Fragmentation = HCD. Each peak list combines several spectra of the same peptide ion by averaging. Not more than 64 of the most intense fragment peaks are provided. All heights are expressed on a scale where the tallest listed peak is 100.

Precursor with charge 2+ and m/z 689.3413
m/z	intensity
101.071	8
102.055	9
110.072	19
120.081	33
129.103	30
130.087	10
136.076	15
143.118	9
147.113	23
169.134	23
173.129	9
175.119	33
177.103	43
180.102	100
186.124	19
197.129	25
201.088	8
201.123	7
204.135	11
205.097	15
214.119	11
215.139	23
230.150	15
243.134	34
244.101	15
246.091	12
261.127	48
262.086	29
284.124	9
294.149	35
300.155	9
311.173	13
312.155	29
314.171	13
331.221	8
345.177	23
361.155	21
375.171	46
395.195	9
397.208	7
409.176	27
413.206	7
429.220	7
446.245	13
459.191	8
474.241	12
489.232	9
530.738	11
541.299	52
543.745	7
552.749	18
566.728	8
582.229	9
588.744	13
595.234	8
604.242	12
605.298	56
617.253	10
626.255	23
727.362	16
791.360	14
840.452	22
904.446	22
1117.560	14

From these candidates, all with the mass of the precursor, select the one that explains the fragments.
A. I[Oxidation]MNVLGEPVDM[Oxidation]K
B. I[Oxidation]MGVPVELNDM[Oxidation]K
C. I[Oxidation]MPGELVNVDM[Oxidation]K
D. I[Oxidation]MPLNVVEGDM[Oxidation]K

I[Oxidation]MNVLGEPVDM[Oxidation]K, listed as A.

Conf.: confident
Peaks accounted for: immonium E 102.055, y1-H2O 129.103, y1-NH3 130.087, y1 147.113, y2-CH4SO 230.150, b2 261.127, int(GEP) 284.124, y2 294.149, int(LGE) 300.155, int(PVD) 312.155, y3-CH4SO 345.177, b3 375.171, int(LGEP) 397.208, y3 409.176, a4 446.245, int(PVDM[Oxidation]) 459.191, b4 474.241, y5-CH4SO 541.299, y5 605.298, y7-CH4SO 727.362, y7 791.360, y8-CH4SO 840.452, y8 904.446, y10 1117.560